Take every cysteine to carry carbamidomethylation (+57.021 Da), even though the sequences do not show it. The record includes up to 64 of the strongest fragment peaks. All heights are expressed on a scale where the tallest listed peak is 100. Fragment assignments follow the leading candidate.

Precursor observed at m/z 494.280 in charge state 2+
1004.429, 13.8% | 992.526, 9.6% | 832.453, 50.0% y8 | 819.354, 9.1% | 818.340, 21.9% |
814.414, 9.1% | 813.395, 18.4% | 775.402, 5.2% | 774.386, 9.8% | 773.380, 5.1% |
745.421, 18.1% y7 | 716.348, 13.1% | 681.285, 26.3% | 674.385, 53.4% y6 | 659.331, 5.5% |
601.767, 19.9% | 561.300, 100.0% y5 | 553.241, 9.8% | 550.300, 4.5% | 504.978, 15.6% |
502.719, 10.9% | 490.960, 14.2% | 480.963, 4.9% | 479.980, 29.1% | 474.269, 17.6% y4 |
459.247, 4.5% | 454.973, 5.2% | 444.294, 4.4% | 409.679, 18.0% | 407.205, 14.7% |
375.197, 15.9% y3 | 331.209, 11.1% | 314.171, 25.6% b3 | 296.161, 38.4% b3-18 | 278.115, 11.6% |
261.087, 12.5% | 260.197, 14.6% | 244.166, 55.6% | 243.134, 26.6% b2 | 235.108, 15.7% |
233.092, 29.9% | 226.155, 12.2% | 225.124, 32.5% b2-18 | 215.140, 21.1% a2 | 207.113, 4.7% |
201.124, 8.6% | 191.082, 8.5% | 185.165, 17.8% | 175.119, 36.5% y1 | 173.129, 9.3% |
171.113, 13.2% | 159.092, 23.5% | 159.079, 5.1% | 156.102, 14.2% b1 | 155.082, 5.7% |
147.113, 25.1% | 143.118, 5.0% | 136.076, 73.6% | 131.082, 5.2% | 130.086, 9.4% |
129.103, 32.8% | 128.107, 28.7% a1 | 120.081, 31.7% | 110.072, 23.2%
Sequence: [Acetyl]-ISAISVAER [0.99]
Measured neutral mass: 986.545 Da

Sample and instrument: Sample organism: Homo sapiens. The proteins underwent trypsin digestion. The technique used to fragment the peptides was HCD.